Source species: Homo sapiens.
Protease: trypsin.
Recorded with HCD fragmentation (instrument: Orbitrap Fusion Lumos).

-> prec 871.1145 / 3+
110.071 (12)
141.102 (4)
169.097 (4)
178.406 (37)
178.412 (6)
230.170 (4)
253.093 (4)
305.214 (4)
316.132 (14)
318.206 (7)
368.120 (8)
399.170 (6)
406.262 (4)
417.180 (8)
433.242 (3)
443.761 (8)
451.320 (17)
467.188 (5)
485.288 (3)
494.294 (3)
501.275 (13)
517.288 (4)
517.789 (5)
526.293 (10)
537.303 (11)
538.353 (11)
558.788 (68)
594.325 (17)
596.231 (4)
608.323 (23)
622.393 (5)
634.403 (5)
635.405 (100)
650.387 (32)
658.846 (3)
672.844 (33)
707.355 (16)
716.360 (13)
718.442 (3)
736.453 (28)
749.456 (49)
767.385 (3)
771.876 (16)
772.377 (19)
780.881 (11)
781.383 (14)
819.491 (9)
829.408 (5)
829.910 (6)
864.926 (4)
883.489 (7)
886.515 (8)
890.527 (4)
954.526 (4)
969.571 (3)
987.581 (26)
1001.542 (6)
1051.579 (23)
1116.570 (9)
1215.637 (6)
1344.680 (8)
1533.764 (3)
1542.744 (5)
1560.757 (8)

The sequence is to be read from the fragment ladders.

From precursor m/z 871.1145 and charge 3+, the neutral mass comes to 2610.322 Da.

Reading from the C-terminal end, the y series starts at water plus a proton (19.018):
y1 451.320: +432.302 = K(+304.21)
y2 538.353: +87.033 = S
y3 635.405: +97.052 = P
y4 736.453: +101.048 = T
y5 883.489: +147.036 = M(+15.99)
y6 954.526: +71.037 = A
y7 1051.579: +97.053 = P
How far from the last y ion to MH+? 1559.75 = a stretch that the mass alone does not identify

In the b series, reading runs from the N-terminus and begins at a proton (1.007):
b1 406.262: +405.255 = T with the terminal +304.21
b2 537.303: +131.041 = M
b3 650.387: +113.084 = L/I
b4 749.456: +99.069 = V
b5 886.515: +137.059 = H
b6 1001.542: +115.027 = D
b7 1116.570: +115.028 = D
b8 1215.637: +99.067 = V
b9 1344.680: +129.043 = E
b11 1560.757: +216.077 = a mass that would fit D + T, or E + S

So far the sequence reads [+304.2071]-TMLVHDDVE(216.077 Da)PAM[+15.9949]TPSK[+304.2071], with masses in place of the unread parts. Each L may be isoleucine.

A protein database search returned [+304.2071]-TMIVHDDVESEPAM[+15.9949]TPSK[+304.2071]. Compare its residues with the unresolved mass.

Gap 216.077 -> SE (216.075)
The whole peptide comes to 2610.317 Da, against 2610.322 measured.

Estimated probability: 99%
Fragment matches:
| m/z | ion |
|---|---|
| 110.07 | H immonium |
| 141.10 | internal PA-CO |
| 169.10 | internal PA |
| 253.09 | internal HD |
| 305.21 | intact tag |
| 316.13 | internal PAM[+15.9949] |
| 318.21 | y_3^2 |
| 368.12 | internal HDD |
| 406.26 | b_1 |
| 417.18 | internal PAM[+15.9949]T |
| 433.24 | y_5-H2O^2 |
| 443.76 | b_5^2 |
| 451.32 | y_1 |
| 467.19 | internal VHDD |
| 494.29 | y_7-CH4SO^2 |
| 501.28 | b_6^2 |
| 517.29 | y_7-H2O^2 |
| 517.79 | y_7-H2O^2+i |
| 526.29 | y_7^2 |
| 537.30 | b_2 |
| 538.35 | y_2 |
| 558.79 | b_7^2 |
| 608.32 | b_8^2 |
| 622.39 | a_3 |
| 635.41 | y_3 |
| 650.39 | b_3 |
| 672.84 | b_9^2 |
| 707.36 | b_10-H2O^2 |
| 716.36 | b_10^2 |
| 718.44 | y_4-H2O |
| 736.45 | y_4 |
| 749.46 | b_4 |
| 771.88 | b_11-H2O^2 |
| 772.38 | b_11-H2O^2+i |
| 780.88 | b_11^2 |
| 781.38 | b_11^2+i |
| 819.49 | y_5-CH4SO |
| 829.41 | b_12^2 |
| 829.91 | b_12^2+i |
| 864.93 | b_13^2 |
| 883.49 | y_5 |
| 886.52 | b_5 |
| 890.53 | y_6-CH4SO |
| 954.53 | y_6 |
| 987.58 | y_7-CH4SO |
| 1001.54 | b_6 |
| 1051.58 | y_7 |
| 1116.57 | b_7 |
| 1215.64 | b_8 |
| 1344.68 | b_9 |
| 1542.74 | b_11-H2O |
| 1560.76 | b_11 |